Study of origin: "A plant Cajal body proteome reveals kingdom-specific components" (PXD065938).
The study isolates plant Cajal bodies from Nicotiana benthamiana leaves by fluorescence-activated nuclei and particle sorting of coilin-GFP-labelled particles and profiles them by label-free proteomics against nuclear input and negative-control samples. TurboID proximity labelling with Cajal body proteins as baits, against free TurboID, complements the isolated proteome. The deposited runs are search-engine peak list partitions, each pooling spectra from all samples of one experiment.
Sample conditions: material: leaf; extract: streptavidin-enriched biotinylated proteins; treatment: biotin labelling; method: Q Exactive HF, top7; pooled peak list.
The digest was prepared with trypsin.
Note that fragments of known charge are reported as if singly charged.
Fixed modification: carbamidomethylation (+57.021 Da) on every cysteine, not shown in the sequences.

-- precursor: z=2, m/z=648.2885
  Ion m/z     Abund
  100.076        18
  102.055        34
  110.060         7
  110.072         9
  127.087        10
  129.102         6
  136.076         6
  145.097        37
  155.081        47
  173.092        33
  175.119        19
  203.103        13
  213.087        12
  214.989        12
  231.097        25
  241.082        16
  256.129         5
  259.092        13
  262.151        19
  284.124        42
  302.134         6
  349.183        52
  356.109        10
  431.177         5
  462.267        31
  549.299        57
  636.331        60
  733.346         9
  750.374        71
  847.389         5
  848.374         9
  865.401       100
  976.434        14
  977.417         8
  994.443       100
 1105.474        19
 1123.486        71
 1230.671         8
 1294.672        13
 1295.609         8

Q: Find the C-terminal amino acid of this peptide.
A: R, that is, arginine.

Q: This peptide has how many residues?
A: 12 residues in total.

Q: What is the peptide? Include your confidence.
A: ATEEDNSSLSSR (prob. 0.99)

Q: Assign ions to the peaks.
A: y1 = 175.12, y2 = 262.15, y3 = 349.18, y4 = 462.27, y5 = 549.30, y6 = 636.33, y7 = 750.37, y8 = 865.40, y9 = 994.44, y10 = 1123.49, b2 = 173.09, b3 = 302.13, b4 = 431.18, y7-NH3 = 733.35, y8-H2O = 847.39, y8-NH3 = 848.37, y9-H2O = 976.43, y9-NH3 = 977.42, y10-H2O = 1105.47, b2-H2O = 155.08, b3-H2O = 284.12, a2 = 145.10, internal TE-CO = 203.10, internal TE-H2O = 213.09, internal TE = 231.10, internal EE-H2O = 241.08, internal EE = 259.09, imm E = 102.06

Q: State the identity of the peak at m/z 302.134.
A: That's b3 at m/z 302.134, in other words the first 3 residues (ATE), charge 1+.